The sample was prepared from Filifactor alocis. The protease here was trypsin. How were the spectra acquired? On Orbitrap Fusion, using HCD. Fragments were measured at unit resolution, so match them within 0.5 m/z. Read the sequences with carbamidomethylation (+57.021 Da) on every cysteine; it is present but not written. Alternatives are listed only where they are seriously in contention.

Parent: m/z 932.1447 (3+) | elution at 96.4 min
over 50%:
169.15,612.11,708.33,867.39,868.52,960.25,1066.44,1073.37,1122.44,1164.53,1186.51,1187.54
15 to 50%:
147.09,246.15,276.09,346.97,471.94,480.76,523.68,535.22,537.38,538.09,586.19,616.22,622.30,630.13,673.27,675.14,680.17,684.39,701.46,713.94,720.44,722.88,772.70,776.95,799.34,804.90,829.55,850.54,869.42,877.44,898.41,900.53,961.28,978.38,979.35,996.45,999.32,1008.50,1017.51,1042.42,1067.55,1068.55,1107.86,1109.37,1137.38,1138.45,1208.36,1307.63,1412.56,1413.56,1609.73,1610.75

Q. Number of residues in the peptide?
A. The peptide is 26 residues long.

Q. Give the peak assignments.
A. 147.09 [y1 +K]; 246.15 [y2 +V]; 867.39 [y7]; 1066.44 [y9 +AQ]; 1412.56 [y13]; 804.90 [y15++ +PV]; 1042.42 [y19++]; 960.25 [b9]; 480.76 [b9++]; 1073.37 [b10 +I]; 537.38 [b10++]; 1186.51 [b11 +L]; 720.44 [b14++ +PVG]; 829.55 [b16++ +FA]; 900.53 [b18++ +AA]; 1137.38 [y10 or b22++]; 868.52 [y7 13C]; 961.28 [b9 13C]; 1067.55 [y9 13C]; 1187.54 [b11 13C]; 1413.56 [y13 13C]

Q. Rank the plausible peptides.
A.
- VHTGDTTTM[Oxidation]ILPVGFAAAQPFTFEVK (prob. 0.99)

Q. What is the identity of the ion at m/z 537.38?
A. The signal at m/z 537.38 is annotated b10++: the first 10 residues (VHTGDTTTMI), charge 2+.